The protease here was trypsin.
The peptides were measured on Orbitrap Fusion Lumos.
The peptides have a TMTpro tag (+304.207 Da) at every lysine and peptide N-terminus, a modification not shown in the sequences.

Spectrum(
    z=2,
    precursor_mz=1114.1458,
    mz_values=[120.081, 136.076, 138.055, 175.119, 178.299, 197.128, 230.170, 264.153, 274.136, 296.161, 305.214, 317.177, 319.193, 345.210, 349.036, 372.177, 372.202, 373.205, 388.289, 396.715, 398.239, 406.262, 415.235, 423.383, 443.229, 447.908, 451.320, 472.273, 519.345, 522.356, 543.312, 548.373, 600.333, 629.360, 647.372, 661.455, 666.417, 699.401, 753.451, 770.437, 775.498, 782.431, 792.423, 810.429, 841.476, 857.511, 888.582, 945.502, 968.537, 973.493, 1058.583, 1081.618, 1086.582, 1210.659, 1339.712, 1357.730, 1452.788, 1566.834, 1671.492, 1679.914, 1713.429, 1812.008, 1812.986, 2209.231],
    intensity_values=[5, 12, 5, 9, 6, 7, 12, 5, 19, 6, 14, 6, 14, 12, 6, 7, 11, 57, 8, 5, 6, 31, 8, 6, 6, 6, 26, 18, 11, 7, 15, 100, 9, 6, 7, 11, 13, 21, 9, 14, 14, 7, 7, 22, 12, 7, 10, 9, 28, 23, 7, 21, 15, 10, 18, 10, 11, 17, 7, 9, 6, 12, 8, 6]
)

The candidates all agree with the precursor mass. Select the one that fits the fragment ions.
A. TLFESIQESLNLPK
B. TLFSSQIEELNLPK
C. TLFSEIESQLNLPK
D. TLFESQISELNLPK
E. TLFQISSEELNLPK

B. Matches (b and y ions) = 12 for A, 16 for B, 13 for C, 13 for D and 14 for E.

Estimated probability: 0.99
Fragment ions: 120.081 [immonium F] | 305.214 [whole tag] | 372.177 [IEE internal] | 406.262 [b(1)] | 451.320 [y(1)] | 519.345 [b(2)] | 548.373 [y(2)] | 661.455 [y(3)] | 666.417 [b(3)] | 753.451 [b(4)] | 775.498 [y(4)] | 888.582 [y(5)] | 968.537 [b(6)] | 1081.618 [b(7)] | 1210.659 [b(8)] | 1339.712 [b(9)] | 1452.788 [b(10)] | 1566.834 [b(11)] | 1679.914 [b(12)]